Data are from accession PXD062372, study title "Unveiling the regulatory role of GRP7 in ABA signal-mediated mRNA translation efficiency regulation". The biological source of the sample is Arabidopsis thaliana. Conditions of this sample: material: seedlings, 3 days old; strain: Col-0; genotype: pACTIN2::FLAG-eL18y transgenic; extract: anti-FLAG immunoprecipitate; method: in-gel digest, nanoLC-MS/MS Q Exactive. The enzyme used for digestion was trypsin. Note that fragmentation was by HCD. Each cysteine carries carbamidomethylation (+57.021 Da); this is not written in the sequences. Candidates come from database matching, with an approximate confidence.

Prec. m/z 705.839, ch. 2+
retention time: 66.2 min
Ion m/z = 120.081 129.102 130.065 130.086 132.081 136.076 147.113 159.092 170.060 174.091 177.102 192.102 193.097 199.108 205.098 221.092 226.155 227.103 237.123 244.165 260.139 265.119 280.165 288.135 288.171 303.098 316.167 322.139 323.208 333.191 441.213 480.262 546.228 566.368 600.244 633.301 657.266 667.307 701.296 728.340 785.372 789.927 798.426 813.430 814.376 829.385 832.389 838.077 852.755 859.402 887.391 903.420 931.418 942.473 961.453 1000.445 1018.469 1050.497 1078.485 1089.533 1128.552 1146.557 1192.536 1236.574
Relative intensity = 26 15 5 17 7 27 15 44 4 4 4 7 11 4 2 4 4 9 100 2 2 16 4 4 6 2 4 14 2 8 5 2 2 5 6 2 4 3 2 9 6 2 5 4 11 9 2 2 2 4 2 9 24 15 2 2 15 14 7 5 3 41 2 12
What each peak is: y(1) +K at 147.113 | y(2) +W at 333.191 | y(3) +F at 480.262 | y(5) +PE(na) at 728.340 | y(6) +T at 829.385 | y(7) +L at 942.473 | y(8) +F at 1089.533 | y(9) +G at 1146.557 | b(2) +TY at 265.119 | b(3) +G at 322.139 | b(8) at 931.418 | b(9) +F at 1078.485 | y(1)-H2O at 129.102 | y(1)-NH3 at 130.086 | y(2)-NH3 at 316.167 | y(9)-H2O at 1128.552 | a(2) at 237.123 | a(8) at 903.420 | a(9) at 1050.497 | int. GF-CO at 177.102 | int. YG-CO at 193.097 | int. TP at 199.108 | int. GF at 205.098 | int. YG at 221.092 | imm. F at 120.081 | imm. Y at 136.076 | imm. W at 159.092
Proposed sequence: TYGFLTPEFWK with a sodium ion in place of a proton (+21.982 Da); the site is not settled
Probability correct: 0.90
Other possibilities: none